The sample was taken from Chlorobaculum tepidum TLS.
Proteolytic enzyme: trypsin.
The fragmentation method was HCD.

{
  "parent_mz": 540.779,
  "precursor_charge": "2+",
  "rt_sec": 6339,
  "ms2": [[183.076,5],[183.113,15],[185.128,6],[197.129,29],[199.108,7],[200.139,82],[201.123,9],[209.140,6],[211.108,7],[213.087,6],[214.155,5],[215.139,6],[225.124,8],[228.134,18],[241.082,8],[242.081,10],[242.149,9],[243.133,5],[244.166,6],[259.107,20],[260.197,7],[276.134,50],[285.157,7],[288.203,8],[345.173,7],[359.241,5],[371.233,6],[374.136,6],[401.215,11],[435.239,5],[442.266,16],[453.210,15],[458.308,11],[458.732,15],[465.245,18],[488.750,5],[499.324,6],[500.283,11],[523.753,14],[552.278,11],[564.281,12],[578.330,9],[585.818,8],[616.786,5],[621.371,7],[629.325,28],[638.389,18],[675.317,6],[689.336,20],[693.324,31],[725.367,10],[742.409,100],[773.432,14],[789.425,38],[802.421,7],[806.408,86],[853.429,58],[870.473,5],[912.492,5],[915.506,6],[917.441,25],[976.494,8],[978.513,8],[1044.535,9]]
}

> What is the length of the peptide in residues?
Number of residues: 10.

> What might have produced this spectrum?
* NLGAM[+15.9949]LGNFK, probability 0.99

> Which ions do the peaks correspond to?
{"465.245": "y4", "578.330": "y5", "725.367": "y6", "853.429": "y8", "228.134": "b2", "285.157": "b3", "789.425": "y8-CH4SO", "211.108": "b2-NH3", "200.139": "a2", "242.149": "internal LGA"}
Probably mixed in: FQLEEM[+15.9949]LR, 2+, precursor 541.27. Ions: b2 276.134, y2 288.203, y3 435.239, y4 564.281, y5 693.324, y6 806.408